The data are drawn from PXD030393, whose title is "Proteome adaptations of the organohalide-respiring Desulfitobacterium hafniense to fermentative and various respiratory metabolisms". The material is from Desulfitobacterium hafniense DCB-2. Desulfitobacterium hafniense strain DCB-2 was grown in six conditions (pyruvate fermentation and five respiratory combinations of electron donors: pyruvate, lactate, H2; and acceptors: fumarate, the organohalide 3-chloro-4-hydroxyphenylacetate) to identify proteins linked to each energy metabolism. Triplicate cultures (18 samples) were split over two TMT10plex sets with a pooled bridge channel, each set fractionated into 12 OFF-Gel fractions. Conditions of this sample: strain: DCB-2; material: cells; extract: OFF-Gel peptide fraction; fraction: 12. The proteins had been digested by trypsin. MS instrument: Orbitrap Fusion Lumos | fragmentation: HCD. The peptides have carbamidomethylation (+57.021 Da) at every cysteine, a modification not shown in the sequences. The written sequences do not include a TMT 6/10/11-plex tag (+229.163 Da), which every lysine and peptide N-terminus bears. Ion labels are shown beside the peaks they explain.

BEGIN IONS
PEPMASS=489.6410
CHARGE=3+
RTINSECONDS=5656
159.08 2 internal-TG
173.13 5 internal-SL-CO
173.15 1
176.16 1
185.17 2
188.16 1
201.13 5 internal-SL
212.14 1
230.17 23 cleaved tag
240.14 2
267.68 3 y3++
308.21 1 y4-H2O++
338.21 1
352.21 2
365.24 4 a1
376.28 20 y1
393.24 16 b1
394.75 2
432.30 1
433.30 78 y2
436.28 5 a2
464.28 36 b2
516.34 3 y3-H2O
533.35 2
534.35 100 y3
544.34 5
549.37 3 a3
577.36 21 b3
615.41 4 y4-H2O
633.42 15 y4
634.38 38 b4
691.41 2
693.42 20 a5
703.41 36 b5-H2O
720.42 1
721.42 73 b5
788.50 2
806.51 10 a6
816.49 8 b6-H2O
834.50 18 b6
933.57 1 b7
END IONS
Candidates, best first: {"YALGSLVTGK": 0.99}
PTMs: only the fixed ones
Molecular formula: C62[13C]8H117N13[15N]2O18
Explained intensity: 95%
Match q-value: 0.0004
Order not shown by the fragments: none